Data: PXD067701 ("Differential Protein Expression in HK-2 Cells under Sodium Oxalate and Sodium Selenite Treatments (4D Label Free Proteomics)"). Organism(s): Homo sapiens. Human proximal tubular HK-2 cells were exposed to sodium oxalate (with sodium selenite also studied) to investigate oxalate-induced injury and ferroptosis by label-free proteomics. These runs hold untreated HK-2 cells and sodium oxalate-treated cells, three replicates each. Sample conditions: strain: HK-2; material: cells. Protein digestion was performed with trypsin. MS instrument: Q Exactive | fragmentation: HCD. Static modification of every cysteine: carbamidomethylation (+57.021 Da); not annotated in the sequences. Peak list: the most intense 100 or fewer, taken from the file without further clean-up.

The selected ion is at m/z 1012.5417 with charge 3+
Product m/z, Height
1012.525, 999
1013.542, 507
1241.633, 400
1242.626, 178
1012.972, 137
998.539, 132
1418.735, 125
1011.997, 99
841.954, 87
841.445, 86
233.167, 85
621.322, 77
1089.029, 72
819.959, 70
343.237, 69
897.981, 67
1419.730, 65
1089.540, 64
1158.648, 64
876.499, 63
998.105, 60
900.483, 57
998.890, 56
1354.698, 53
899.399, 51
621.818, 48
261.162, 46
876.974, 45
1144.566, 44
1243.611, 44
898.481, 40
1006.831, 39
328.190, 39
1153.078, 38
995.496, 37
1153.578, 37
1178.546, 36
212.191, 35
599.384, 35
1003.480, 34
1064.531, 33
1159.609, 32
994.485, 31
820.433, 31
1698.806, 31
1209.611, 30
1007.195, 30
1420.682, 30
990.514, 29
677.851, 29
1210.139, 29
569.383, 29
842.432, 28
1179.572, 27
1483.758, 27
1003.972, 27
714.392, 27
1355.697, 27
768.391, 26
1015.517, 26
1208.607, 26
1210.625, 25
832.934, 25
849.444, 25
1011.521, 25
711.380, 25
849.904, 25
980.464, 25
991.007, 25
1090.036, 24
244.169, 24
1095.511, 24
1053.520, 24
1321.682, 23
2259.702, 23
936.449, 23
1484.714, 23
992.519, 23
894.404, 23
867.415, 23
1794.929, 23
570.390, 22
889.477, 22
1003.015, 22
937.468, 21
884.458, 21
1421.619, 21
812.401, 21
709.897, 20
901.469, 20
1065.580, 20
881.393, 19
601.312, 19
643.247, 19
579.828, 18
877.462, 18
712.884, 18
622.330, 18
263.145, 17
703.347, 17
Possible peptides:
1. FLEGK(+43.01)IKPHLMSQELPEDWDKQPVK 0.75
2. (+43.01)-FLEGKIKPHLMSQELPEDWDKQPVK 0.05
3. anything else 0.20
Same sequence; the site is what is uncertain.
Source protein: Protein disulfide-isomerase (P4HB, P07237)
Fragment matches, assuming the first:
233.167 → a2
261.162 → b2
343.237 → y3
599.384 → y5
621.322 → y10 2+
621.818 → y10 2+ 13C
677.851 → y11 2+
712.884 → b12 2+
714.392 → b6-NH3
768.391 → b13-NH3 2+
832.934 → b14-NH3 2+
841.445 → b14 2+
841.954 → b14 2+ 13C
849.904 → y14 2+
889.477 → b15-NH3 2+
897.981 → b15 2+
898.481 → b15 2+ 13C
900.483 → y7
1006.831 → precursor-NH3 3+
1012.525 → precursor 3+
1015.517 → y8
1089.029 → y18 2+
1144.566 → y9
1153.078 → y19 2+
1153.578 → y19 2+ 13C
1209.611 → y20 2+
1241.633 → y10
1242.626 → y10 13C
1354.698 → y11
1355.697 → y11 13C
1483.758 → y12
1698.806 → y14
1794.929 → b15